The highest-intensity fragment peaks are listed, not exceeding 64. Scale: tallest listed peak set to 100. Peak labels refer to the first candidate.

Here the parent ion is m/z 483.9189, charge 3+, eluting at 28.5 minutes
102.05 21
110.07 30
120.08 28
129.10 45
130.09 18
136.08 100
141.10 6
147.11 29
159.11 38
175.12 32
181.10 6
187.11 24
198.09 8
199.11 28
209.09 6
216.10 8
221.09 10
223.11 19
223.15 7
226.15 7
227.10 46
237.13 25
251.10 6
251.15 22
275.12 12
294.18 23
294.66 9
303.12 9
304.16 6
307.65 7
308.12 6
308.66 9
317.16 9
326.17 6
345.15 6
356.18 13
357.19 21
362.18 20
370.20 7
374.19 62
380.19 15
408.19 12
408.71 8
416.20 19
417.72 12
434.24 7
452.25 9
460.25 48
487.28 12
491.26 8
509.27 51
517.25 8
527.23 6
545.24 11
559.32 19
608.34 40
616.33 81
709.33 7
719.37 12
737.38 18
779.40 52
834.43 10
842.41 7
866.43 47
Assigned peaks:
147.11 y1
294.18 y2
452.25 y4
509.27 y5
608.34 y6
737.38 y7
834.43 y8
417.72 y8++
237.13 b2
374.19 b3
487.28 b4
308.66 b5++
357.19 b6++
842.41 b7
129.10 y1-H2O
130.09 y1-NH3
434.24 y4-H2O
491.26 y5-H2O
719.37 y7-H2O
408.71 y8-H2O++
356.18 b3-H2O
198.09 int. GGT-H2O
216.10 int. GGT
326.17 int. PEV
362.18 int. HLE-H2O
380.19 int. HLE
517.25 int. HHLE
102.05 imm. E
110.07 imm. H
120.08 imm. F
Hits:
- VHHLEPEVGGTFK (99%)
Modified residues: none
Precursor error: -4.4 ppm
Explained intensity: 44%
Bonds covered: 10 of 12
Protein match: Activator of Hsp90 ATPase 1 family protein (NITMOv2_1380, A0A0K2GB41)
Residues whose order the peaks leave open: V1-H2, G10-T11
Probably mixed in: VSYGVGVER, 2+, precursor 483.25. Ions: y1 175.12, b2 187.11, y2 304.16, y4 460.25, y5 559.32, y6 616.33, y7 779.40, y8 866.43

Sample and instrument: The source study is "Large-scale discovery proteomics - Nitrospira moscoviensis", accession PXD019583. Source species: Nitrospira moscoviensis. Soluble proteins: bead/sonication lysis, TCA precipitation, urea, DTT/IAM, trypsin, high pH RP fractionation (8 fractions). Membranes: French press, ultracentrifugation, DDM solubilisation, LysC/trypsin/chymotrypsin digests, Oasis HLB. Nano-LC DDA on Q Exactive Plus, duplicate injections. Experimental condition: run type: fraction series; strain: M-1; genome: NZ_CP011801.1; material: cells; medium: NOB mineral salts medium with nitrite; setting: membrane bioreactor, steady state; extract: soluble protein fraction, high pH reversed-phase fractionated; fraction: high pH fraction 3. The peptides result from digestion with trypsin.